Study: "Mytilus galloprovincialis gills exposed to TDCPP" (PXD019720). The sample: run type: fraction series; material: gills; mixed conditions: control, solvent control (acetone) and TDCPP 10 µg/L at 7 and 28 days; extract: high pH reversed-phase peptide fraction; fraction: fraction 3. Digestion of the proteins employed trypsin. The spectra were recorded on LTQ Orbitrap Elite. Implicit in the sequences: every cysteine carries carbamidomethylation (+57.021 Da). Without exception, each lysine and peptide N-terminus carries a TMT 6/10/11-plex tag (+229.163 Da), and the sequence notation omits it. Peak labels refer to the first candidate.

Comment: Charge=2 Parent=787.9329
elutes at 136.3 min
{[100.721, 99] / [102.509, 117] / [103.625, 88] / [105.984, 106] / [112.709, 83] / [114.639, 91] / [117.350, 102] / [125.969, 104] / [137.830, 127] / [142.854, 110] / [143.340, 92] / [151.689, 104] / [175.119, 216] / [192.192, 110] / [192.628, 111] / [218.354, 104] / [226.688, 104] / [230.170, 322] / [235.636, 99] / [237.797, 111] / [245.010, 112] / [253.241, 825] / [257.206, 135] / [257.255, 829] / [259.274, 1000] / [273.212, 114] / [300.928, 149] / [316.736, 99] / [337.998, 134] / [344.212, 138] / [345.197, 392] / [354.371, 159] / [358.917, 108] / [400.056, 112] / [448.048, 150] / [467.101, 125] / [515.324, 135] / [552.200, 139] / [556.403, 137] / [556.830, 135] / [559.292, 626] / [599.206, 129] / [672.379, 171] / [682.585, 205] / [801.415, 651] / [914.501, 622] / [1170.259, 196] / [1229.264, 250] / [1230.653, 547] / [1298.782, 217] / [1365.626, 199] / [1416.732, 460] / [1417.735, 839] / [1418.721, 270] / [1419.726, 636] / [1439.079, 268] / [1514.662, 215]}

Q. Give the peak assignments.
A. y1 +R (175.119); b1 +D (345.197); b3 +VD (559.292); b4 +I (672.379); b5 +E (801.415); b6 +I (914.501); intact tag (230.170)

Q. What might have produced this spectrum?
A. DVDIEIITSGQR - 0.99

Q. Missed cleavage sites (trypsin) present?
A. Count: 0.

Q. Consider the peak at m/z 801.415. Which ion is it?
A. Ion: b5. m/z: 801.415. Corresponds to the first 5 residues (DVDIE), charge 1+.

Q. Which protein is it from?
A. Heparan sulfate proteoglycan 2 (Perlecan) (MGAL_10B082162, A0A8B6H9R0), residues 2095 to 2106.

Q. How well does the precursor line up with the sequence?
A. By calculation the m/z is 787.9330, which means an error of -0.1 ppm.